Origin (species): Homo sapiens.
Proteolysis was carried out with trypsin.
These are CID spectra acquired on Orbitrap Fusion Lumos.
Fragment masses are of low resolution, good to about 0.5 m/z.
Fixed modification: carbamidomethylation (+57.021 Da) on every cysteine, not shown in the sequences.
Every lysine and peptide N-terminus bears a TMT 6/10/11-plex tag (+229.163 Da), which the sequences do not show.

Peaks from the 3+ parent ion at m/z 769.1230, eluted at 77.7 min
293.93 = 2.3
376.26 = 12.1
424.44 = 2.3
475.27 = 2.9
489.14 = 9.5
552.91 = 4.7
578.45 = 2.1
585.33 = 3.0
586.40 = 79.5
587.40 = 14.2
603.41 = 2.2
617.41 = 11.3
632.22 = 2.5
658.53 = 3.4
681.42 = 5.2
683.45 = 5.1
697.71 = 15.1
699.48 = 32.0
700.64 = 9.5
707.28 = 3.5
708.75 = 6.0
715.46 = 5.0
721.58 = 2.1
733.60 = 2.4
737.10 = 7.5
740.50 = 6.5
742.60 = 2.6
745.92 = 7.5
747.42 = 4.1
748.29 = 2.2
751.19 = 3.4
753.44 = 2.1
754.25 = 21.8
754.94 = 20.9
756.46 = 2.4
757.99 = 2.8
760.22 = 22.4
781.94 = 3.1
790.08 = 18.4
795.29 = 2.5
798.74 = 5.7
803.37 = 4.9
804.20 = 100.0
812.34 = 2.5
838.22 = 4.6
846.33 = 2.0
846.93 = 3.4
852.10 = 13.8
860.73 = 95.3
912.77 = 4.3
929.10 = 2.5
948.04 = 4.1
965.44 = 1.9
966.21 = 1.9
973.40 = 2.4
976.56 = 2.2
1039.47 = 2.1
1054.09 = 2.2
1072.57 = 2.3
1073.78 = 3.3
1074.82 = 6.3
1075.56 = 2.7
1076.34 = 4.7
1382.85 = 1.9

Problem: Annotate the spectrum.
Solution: 376.26 [y1]; 586.40 [y3]; 699.48 [y4]; 1072.57 [y7]; 424.44 [b3^2+]; 976.56 [b4]; 489.14 [b4^2+]; 552.91 [b5^2+]; 617.41 [b6^2+]; 697.71 [b7^2+]; 754.25 [b8^2+]; 804.20 [b9^2+]; 860.73 [b10^2+]; 700.64 [y4 13C]

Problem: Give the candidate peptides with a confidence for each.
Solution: KFLEQECNVLPLK
Assignment confidence: very strong

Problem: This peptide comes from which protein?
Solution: Pulmonary surfactant-associated protein B (SFTPB, P07988), residues 94 to 106.

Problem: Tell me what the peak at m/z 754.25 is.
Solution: m/z 754.25 is assigned as b8^2+, that is, the first 8 residues (KFLEQECN), charge 2+.